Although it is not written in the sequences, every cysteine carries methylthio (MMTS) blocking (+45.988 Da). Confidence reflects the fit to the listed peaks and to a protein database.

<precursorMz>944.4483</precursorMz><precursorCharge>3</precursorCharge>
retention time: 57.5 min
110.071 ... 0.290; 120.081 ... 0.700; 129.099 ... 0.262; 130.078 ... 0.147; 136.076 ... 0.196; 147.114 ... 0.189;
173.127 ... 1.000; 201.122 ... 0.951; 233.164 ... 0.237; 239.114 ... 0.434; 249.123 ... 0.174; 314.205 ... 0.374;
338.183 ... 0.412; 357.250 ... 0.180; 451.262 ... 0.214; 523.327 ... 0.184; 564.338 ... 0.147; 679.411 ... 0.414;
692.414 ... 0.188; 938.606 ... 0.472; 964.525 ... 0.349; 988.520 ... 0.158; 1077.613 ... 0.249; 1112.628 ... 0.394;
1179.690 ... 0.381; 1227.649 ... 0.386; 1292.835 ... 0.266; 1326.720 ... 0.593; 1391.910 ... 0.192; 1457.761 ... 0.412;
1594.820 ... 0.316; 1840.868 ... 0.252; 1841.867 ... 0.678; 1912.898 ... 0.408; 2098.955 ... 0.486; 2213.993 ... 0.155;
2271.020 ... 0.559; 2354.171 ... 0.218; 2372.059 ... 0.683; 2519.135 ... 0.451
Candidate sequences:
  SLLFTGDGEAPCHMVDNYRPPQPLK - high, 90%
Molecular formula: C124H191N33O37S3
Calculated monoisotopic mass: 2830.3241 Da
Intensity explained: 46%
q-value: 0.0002
Source protein: Carbonic anhydrase (cahz, A0AAD8LT15)
Protein positions: 228-252
Annotated peaks:
147.114 y1
357.250 y3
679.411 y6
1112.628 y9
1227.649 y10
1326.720 y11
1457.761 y12
1594.820 y13
1840.868 y15
201.122 b2
314.205 b3
173.127 a2
249.123 int FT
110.071 immonium H
120.081 immonium F
136.076 immonium Y

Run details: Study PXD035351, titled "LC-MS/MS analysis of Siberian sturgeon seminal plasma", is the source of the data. The biological source of the sample is Acipenser baerii. Digestion of the proteins employed trypsin. Instrument for these spectra: Orbitrap Exploris 480.